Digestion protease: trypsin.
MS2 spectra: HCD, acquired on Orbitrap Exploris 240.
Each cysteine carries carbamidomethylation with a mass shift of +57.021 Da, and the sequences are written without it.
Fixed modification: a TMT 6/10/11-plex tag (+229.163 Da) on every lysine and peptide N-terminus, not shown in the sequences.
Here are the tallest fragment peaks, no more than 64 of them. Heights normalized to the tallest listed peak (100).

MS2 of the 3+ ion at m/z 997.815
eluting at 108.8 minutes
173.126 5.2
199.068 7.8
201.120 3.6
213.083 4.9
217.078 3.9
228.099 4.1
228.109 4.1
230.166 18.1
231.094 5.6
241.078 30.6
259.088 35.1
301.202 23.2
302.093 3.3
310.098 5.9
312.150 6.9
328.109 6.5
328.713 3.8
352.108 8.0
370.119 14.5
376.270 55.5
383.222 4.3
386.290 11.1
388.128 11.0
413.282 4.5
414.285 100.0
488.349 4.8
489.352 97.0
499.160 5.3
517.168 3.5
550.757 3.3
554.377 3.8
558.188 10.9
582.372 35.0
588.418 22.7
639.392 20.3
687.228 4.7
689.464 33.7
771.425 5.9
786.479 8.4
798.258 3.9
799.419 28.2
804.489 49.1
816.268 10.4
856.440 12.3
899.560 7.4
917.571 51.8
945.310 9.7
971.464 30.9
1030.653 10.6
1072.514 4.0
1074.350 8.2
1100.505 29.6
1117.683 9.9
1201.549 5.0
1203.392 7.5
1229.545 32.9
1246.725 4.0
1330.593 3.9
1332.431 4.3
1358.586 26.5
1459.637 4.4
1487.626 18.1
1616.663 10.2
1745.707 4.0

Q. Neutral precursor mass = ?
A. A neutral mass of 2990.423 Da follows from (m/z − 1.00728) × 3.

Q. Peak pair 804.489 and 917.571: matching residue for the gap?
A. The gap is 113.082, which matches leucine or isoleucine (L/I), residue mass 113.084.

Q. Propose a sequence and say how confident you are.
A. {"AIPAGCGDEEEEEEESILDTVLK": "99%"}

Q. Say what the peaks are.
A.
376.27  y1
489.35  y2
588.42  y3
689.46  y4
804.49  y5
917.57  y6
1030.65  y7
1117.68  y8
1246.73  y9
301.20  b1
414.29  b2
582.37  b4
639.39  b5
799.42  b6
856.44  b7
971.46  b8
1100.51  b9
1229.55  b10
1358.59  b11
1487.63  b12
1616.66  b13
1745.71  b14
786.48  y5-18
899.56  y6-18
386.29  a2
554.38  a4
771.43  a6
1072.51  a9
1201.55  a10
1330.59  a11
1459.64  a12
173.13  internal SI-28
199.07  internal ES-18
201.12  internal SI
217.08  internal ES
231.09  internal EE-28
241.08  internal EE-18
259.09  internal EE
302.09  internal GDE
370.12  internal EEE-18
388.13  internal EEE
517.17  internal EEEE
558.19  internal PAGCGD
230.17  cleaved tag